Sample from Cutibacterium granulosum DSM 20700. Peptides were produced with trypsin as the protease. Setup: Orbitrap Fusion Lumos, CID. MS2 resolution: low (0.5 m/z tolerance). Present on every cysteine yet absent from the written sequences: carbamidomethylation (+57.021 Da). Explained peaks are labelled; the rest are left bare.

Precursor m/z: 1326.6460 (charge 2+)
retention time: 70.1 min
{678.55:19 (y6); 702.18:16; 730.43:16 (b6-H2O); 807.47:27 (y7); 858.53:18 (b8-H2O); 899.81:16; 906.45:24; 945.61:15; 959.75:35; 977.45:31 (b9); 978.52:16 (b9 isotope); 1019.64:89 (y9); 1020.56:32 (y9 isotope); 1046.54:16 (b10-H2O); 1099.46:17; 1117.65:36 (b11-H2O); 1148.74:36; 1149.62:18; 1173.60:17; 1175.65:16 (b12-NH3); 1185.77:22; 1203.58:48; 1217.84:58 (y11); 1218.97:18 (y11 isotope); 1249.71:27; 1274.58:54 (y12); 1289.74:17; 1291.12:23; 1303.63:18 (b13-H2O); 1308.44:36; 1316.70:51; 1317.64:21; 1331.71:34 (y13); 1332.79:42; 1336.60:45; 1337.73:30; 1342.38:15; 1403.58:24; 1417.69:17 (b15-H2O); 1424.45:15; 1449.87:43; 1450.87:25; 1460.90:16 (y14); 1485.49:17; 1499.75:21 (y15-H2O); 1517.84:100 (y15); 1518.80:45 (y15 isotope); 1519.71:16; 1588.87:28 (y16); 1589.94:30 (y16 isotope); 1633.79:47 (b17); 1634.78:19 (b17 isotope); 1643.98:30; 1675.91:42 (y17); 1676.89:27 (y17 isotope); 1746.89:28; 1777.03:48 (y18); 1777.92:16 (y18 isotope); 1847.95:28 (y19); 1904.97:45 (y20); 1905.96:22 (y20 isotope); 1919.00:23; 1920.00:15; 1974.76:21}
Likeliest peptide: FEIATWGATSAGEGGPTPDEGYLVVK 0.99
Calculated mass: 2651.2755 Da; Precursor mass error: +0.7 ppm; Share of listed intensity explained: 56%; Bond coverage: 13 of 25; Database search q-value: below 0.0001; Measured neutral mass: 2651.277 Da